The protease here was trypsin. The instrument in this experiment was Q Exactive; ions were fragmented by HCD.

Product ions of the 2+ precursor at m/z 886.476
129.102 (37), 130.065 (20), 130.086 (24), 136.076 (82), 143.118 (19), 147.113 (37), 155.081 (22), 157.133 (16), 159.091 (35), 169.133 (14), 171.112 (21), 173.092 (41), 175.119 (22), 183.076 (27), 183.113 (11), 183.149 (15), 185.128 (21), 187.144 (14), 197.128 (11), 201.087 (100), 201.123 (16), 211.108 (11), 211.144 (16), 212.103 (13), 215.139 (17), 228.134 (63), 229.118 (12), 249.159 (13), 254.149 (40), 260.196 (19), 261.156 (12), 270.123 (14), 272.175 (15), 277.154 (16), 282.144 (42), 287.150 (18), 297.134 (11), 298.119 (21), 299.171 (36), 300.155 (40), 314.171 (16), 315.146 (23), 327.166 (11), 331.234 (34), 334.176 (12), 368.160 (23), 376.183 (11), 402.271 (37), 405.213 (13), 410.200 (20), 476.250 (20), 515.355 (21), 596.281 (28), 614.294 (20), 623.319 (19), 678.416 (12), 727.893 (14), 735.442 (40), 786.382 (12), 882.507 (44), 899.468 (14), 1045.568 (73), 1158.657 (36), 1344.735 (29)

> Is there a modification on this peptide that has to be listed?
Nope.

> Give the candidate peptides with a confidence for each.
EAVQWLYFGYLAAIK, probability 0.99

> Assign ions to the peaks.
y(1)-H2O	129.102
y(1)-NH3	130.086
Imm-Y	136.076
internal-AV-CO	143.118
y(1)	147.113
internal-LA-CO	157.133
Imm-W	159.091
internal-AV	171.112
a(2)	173.092
b(2)-H2O	183.076
internal-LA	185.128
b(2)	201.087
internal-VQ	228.134
internal-LY-CO	249.159
y(2)	260.196
internal-LY	277.154
b(3)-H2O	282.144
internal-QW-CO	287.150
internal-AVQ	299.171
b(3)	300.155
internal-QW	315.146
y(3)	331.234
internal-GYL	334.176
internal-YFG	368.160
y(4)	402.271
internal-GYLA	405.213
b(4)-H2O	410.200
y(5)	515.355
b(5)-H2O	596.281
b(5)	614.294
y(6)	678.416
y(7)	735.442
y(8)	882.507
y(9)	1045.568
y(10)	1158.657
y(11)	1344.735

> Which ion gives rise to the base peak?
The peak at m/z 201.087 is b(2): the first 2 residues (EA), charge 1+.

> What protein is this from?
Formate acetyltransferase (SAMN04487884_11430, A0A1H9T9A1, Butyrivibrio fibrisolvens), residues 246 to 260; the same sequence is also encoded elsewhere (other genes: 3).

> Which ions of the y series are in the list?
y1, y2, y3, y4, y5, y6, y7, y8, y9, y10 and y11.